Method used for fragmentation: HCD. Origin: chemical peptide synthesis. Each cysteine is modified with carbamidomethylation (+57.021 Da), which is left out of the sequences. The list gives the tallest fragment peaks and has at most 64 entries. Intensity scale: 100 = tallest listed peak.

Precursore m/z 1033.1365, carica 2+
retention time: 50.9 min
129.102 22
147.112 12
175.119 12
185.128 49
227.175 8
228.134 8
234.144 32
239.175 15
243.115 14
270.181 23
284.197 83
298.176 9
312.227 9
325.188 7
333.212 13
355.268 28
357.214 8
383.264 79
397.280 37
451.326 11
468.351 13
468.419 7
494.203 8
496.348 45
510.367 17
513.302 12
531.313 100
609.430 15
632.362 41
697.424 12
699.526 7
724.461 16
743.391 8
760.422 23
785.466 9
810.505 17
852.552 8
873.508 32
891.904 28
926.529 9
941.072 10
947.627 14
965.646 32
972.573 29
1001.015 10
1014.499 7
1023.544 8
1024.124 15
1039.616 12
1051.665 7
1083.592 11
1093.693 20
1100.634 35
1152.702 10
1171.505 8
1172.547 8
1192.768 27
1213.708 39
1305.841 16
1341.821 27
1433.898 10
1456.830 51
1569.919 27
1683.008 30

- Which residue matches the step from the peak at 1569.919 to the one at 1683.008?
  A difference of 113.089 is observed; it matches leucine or isoleucine (L/I), residue mass 113.084.

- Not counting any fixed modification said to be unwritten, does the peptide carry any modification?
  None.

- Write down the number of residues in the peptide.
  It contains 19 residues.

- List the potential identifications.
  - IAVVLLDKLQVLQTPTVSK - 99%

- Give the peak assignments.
  531.313 y5 | 284.197 b3 | 383.264 b4 | 1456.830 y13 | 185.128 b2 | 496.348 b5 | 632.362 y6 | 1213.708 y11 | 1100.634 y10 | 234.144 y2 | 965.646 b9 | 873.508 y8 | 1683.008 y15 | 972.573 y9 | 355.268 a4 | 1569.919 y14 | 1192.768 b11 | 1341.821 y12 | 760.422 y7 | 270.181 int(AVV) | 129.102 y1-H2O | 1093.693 b10 | 1305.841 b12 | 724.461 b7 | 1024.124 prec-H2O^2 | 609.430 b6 | 947.627 b9-H2O | 333.212 y3 | 468.351 a5 | 513.302 y5-H2O | 147.112 y1 | 1083.592 y10-NH3 | 1433.898 b13 | 941.072 y17^2 | 312.227 int(VVL) | 785.466 y14^2 | 298.176 int(PTV) | 852.552 b8 | 228.134 int(QV) | 357.214 int(LDK) | 227.175 int(LL) | 743.391 y7-NH3

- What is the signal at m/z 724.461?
  Peak at m/z 724.461, assigned b7: the first 7 residues (IAVVLLD), charge 1+.

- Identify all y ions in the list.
  y1, y2, y3, y5, y6, y7, y8, y9, y10, y11, y12, y13, y14, y15 and y17.

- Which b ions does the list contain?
  b2, b3, b4, b5, b6, b7, b8, b9, b10, b11, b12 and b13.

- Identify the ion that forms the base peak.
  m/z 531.313 represents y5, namely the last 5 residues (PTVSK), charge 1+.